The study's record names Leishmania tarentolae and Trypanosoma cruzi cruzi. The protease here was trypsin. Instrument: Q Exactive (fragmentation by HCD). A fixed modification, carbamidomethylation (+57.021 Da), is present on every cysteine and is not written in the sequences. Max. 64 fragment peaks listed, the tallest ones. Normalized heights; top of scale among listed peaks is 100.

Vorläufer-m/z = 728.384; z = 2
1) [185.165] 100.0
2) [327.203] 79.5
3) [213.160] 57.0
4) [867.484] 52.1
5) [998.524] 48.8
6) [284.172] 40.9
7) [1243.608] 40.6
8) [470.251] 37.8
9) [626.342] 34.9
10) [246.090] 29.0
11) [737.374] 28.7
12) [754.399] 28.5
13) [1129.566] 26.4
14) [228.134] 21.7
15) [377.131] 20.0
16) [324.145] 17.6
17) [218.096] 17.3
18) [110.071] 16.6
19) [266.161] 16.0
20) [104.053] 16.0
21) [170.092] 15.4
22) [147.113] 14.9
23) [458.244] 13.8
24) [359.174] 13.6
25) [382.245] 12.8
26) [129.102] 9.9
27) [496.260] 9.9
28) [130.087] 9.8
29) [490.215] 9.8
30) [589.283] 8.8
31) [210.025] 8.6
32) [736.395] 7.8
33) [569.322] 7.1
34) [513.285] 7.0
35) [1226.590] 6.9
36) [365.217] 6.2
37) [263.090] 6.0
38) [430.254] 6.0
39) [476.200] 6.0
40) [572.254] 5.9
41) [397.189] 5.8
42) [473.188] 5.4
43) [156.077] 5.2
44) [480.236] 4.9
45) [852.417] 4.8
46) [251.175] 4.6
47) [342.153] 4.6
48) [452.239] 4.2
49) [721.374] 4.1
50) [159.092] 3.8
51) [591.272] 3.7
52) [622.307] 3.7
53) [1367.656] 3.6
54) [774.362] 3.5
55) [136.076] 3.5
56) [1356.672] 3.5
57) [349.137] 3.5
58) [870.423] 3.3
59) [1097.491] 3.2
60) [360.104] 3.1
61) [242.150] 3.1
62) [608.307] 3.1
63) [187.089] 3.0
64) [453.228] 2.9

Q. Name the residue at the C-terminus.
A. K, that is, lysine.

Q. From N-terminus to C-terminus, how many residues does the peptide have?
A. Its length is 12 residues.

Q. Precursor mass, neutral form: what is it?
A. Mass (neutral) 1454.753 Da, computed as (m/z − 1.00728) × 2.

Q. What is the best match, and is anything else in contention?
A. VLNMMIQGVWHK
Estimated probability: 0.99

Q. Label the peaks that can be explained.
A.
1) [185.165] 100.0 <a(2)>
2) [327.203] 79.5 <b(3)>
3) [213.160] 57.0 <b(2)>
4) [867.484] 52.1 <y(7)>
5) [998.524] 48.8 <y(8)>
6) [284.172] 40.9 <y(2)>
7) [1243.608] 40.6 <y(10)>
8) [470.251] 37.8 <y(3)>
9) [626.342] 34.9 <y(5)>
10) [246.090] 29.0 <internal-NM>
11) [737.374] 28.7 <y(6)-NH3>
12) [754.399] 28.5 <y(6)>
13) [1129.566] 26.4 <y(9)>
14) [228.134] 21.7 <internal-LN>
15) [377.131] 20.0 <internal-NMM>
16) [324.145] 17.6 <internal-WH>
17) [218.096] 17.3 <internal-NM-CO>
18) [110.071] 16.6 <H immonium>
19) [266.161] 16.0 <y(2)-H2O>
20) [104.053] 16.0 <M immonium>
21) [170.092] 15.4 <?>
22) [147.113] 14.9 <y(1)>
23) [458.244] 13.8 <b(4)>
24) [359.174] 13.6 <internal-LNM>
25) [382.245] 12.8 <?>
26) [129.102] 9.9 <y(1)-H2O>
27) [496.260] 9.9 <?>
28) [130.087] 9.8 <y(1)-NH3>
29) [490.215] 9.8 <internal-LNMM>
30) [589.283] 8.8 <b(5)>
31) [210.025] 8.6 <?>
32) [736.395] 7.8 <?>
33) [569.322] 7.1 <y(4)>
34) [513.285] 7.0 <?>
35) [1226.590] 6.9 <y(10)-NH3>
36) [365.217] 6.2 <?>
37) [263.090] 6.0 <internal-MM>
38) [430.254] 6.0 <?>
39) [476.200] 6.0 <?>
40) [572.254] 5.9 <b(5)-NH3>
41) [397.189] 5.8 <?>
42) [473.188] 5.4 <?>
43) [156.077] 5.2 <?>
44) [480.236] 4.9 <internal-GVWH>
45) [852.417] 4.8 <?>
46) [251.175] 4.6 <?>
47) [342.153] 4.6 <?>
48) [452.239] 4.2 <y(3)-H2O>
49) [721.374] 4.1 <?>
50) [159.092] 3.8 <W immonium>
51) [591.272] 3.7 <?>
52) [622.307] 3.7 <y(10)^2>
53) [1367.656] 3.6 <?>
54) [774.362] 3.5 <?>
55) [136.076] 3.5 <?>
56) [1356.672] 3.5 <?>
57) [349.137] 3.5 <?>
58) [870.423] 3.3 <b(8)-NH3>
59) [1097.491] 3.2 <?>
60) [360.104] 3.1 <?>
61) [242.150] 3.1 <internal-IQ>
62) [608.307] 3.1 <?>
63) [187.089] 3.0 <?>
64) [453.228] 2.9 <y(3)-NH3>

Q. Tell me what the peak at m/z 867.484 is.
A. The m/z 867.484 peak is y(7), meaning the last 7 residues (IQGVWHK), charge 1+.

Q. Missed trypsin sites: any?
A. None.

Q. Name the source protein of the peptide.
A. Uncharacterized protein (LtaPh_3637500, A0A640KV49, Leishmania tarentolae), residues 89 to 100; the same sequence is also encoded elsewhere (other genes: 3).

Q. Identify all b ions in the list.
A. b2, b3, b4 and b5.